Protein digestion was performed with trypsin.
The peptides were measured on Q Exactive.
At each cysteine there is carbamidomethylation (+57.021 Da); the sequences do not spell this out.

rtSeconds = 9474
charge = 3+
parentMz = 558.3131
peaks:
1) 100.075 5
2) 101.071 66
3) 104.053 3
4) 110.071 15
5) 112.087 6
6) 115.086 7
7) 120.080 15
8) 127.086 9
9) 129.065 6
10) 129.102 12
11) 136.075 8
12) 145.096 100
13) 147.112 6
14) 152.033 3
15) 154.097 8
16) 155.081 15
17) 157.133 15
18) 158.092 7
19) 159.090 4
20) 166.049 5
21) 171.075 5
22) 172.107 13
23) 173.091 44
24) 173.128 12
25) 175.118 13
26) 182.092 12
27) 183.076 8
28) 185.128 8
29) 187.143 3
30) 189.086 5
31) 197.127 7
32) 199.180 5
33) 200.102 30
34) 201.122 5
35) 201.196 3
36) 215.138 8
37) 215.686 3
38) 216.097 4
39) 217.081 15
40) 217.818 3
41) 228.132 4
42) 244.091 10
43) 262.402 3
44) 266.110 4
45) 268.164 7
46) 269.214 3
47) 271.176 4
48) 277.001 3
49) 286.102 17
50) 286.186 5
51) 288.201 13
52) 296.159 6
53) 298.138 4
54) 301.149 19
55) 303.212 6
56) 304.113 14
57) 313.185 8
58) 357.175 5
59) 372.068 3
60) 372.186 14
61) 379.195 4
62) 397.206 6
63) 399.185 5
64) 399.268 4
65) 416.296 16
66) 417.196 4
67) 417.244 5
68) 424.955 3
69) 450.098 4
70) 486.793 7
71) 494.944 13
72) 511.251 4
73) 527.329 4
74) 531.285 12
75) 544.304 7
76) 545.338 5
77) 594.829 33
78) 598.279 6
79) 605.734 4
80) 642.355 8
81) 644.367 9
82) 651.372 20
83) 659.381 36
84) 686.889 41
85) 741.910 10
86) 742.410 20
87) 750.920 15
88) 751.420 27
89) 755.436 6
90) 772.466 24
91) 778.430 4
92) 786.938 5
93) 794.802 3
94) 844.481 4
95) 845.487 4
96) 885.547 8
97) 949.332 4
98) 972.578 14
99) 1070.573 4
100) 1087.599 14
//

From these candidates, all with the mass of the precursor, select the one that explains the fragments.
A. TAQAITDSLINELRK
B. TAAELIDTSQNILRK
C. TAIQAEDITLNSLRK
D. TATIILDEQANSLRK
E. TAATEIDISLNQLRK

A, namely TAQAITDSLINELRK.

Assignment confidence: confident, 99%
Fragment assignments: 101.07 Imm-Q, 112.09 Imm-R-NH3, 129.10 y1-H2O, 145.10 a2, 147.11 y1, 155.08 b2-H2O, 157.13 internal AI-CO, 172.11 internal AQ-CO, 173.09 b2, 173.13 internal SL-CO, 185.13 internal AI, 187.14 internal IT-CO, 189.09 internal TD-CO, 197.13 internal IT-H2O, 200.10 internal AQ, 201.12 internal SL, 215.14 internal IT, 216.10 internal NE-CO, 217.08 internal TD, 228.13 internal IN, 244.09 internal NE, 286.10 internal TDS-H2O, 286.19 y2-NH3, 301.15 b3, 303.21 y2, 304.11 internal TDS, 313.19 internal QAI, 357.18 internal INE, 372.19 b4, 399.27 y3-NH3, 416.30 y3, 417.20 internal ITDS, 486.79 y8++, 527.33 y4-H2O, 544.30 y9++, 545.34 y4, 594.83 y10++, 642.36 y5-NH3, 651.37 y11++, 659.38 y5, 686.89 y12++, 741.91 y13-H2O++, 742.41 y13-NH3++, 750.92 y13++, 751.42 y13++ isotope, 755.44 y6-NH3, 772.47 y6, 885.55 y7, 972.58 y8, 1070.57 y9-NH3, 1087.60 y9